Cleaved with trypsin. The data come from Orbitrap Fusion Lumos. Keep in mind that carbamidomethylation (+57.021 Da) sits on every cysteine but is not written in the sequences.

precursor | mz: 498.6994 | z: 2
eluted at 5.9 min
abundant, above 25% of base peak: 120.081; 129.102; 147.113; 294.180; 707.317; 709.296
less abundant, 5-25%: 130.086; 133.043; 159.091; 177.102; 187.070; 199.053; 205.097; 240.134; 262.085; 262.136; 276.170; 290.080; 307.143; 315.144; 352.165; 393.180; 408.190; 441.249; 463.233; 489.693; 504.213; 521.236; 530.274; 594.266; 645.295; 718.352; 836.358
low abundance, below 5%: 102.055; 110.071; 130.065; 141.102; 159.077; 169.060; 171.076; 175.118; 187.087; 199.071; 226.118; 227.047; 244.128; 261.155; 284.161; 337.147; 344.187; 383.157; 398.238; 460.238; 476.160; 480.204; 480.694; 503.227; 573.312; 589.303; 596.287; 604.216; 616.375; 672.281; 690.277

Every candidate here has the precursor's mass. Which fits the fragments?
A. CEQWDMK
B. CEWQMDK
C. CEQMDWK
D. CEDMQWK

B, namely CEWQMDK.

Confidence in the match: very high, 99%
Fragment assignments: [(147.113, "y1"), (262.136, "y2"), (393.180, "y3"), (521.236, "y4"), (707.317, "y5"), (836.358, "y6"), (290.080, "b2"), (476.160, "b3"), (604.216, "b4"), (129.102, "y1-H2O"), (130.086, "y1-NH3"), (244.128, "y2-H2O"), (503.227, "y4-H2O"), (504.213, "y4-NH3"), (133.043, "a1"), (262.085, "a2"), (489.693, "p-H2O++"), (102.055, "imm(E)"), (159.091, "imm(W)")]